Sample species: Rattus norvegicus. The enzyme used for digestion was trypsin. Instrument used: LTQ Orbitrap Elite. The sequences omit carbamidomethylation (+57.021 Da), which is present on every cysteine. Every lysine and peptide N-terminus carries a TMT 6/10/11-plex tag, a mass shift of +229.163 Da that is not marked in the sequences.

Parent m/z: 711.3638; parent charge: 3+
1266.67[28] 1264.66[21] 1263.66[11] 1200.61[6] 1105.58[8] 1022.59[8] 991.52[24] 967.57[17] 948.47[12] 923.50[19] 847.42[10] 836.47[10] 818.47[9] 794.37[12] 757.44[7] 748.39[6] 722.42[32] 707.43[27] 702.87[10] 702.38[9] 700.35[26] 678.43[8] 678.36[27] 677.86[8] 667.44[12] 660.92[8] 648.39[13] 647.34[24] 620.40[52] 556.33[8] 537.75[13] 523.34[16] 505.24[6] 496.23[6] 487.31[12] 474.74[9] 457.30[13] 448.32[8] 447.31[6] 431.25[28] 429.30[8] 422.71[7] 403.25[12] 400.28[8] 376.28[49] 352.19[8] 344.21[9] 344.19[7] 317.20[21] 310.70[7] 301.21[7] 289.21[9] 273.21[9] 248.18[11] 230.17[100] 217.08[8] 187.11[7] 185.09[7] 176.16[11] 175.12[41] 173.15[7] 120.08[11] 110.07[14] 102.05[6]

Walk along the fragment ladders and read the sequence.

Precursor m/z 711.3638, charge 3+, neutral mass 2131.070 Da.

y ions: C-terminus first, starting mass water plus a proton (19.018):
y1 376.28: +357.26 = K(+229.16)
y2 523.34: +147.06 = F
y3 620.40: +97.06 = P
y4 707.43: +87.03 = S
y5 836.47: +129.04 = E
y6 923.50: +87.03 = S
Taking the last y ion from MH+ leaves 1208.58 = a gap that this step does not resolve

b ladder from the N-terminus, baseline proton = 1.007:
b2 400.28: +399.27 = a gap consistent with A + V, or G + L/I, after taking off the terminal +229.16
b3 487.31: +87.03 = S
b4 647.34: +160.03 = C(+57.02)
b5 794.37: +147.03 = M(+15.99)

Joining the ladders at b 794.37 and y 923.50: 415.21 = a gap that this step does not resolve

These steps get as far as <gap 399.27>SCM(ox)<gap 415.21>SESPFK, leaving the gaps open.

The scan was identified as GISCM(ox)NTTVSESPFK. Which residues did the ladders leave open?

399.27 Da is (tmt)-GI, whose residues add up to 399.268.
415.21 Da is NTTV, whose residues add up to 415.207.
The peptide's calculated mass is 2131.070 Da.

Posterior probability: 99%
Assignments: [(102.05, "imm(E)"), (120.08, "imm(F)"), (230.17, "whole tag"), (310.70, "y3++"), (376.28, "y1"), (400.28, "b2"), (487.31, "b3"), (523.34, "y2"), (620.40, "y3"), (647.34, "b4"), (707.43, "y4"), (794.37, "b5"), (818.47, "y5-H2O"), (836.47, "y5"), (923.50, "y6")]